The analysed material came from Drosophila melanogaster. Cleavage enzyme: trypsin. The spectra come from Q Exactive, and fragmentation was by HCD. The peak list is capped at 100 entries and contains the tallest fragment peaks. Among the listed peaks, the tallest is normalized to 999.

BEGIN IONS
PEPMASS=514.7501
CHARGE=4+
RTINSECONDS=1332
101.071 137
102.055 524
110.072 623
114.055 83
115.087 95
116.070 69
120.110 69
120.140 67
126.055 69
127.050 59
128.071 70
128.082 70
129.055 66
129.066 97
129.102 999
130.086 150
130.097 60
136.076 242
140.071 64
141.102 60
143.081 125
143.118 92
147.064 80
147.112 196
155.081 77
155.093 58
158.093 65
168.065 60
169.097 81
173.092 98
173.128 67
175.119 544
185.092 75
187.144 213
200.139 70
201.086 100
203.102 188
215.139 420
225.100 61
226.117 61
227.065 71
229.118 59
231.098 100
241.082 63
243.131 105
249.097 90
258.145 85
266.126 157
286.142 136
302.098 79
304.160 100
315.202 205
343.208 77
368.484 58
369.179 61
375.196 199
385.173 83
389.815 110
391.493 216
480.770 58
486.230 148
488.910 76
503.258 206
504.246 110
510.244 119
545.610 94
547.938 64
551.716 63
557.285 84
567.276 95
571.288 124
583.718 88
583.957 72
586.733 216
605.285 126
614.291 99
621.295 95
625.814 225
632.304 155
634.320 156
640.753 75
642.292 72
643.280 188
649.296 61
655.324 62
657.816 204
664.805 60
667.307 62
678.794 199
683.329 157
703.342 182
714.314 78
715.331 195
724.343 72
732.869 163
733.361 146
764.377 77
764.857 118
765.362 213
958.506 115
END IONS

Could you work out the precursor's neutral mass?
Taking the proton mass 1.00728 off the m/z and then multiplying by 4 gives 2054.971 Da.

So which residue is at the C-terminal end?
Arginine, i.e. R.

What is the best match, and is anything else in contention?
LEDGIVDHQERPM[Oxidation]HAHR
Assignment confidence: 99%

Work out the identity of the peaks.
101.071 (immonium Q), 102.055 (immonium E), 110.072 (immonium H), 158.093 (y1-NH3), 175.119 (y1), 215.139 (a2), 243.131 (b2), 302.098 (internal EDG), 504.246 (b9^2), 510.244 (y12^3), 547.938 (y13^3), 605.285 (y15^3), 625.814 (y10-CH4SO^2), 649.296 (y10-NH3^2), 657.816 (y10^2), 667.307 (y5), 683.329 (y11-CH4SO^2), 715.331 (y11^2), 724.343 (b7-H2O), 764.377 (y6), 764.857 (y12^2), 765.362 (y12^2 13C)

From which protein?
Spliceosome-associated protein CWC27 homolog (Dmel\CG10907, Q9VTN7), residues 144 to 160.

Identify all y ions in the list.
y1, y5, y6, y10, y11, y12, y13 and y15.

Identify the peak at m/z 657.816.
At m/z 657.816 the ion is y10^2, which denotes the last 10 residues (HQERPMHAHR), charge 2+.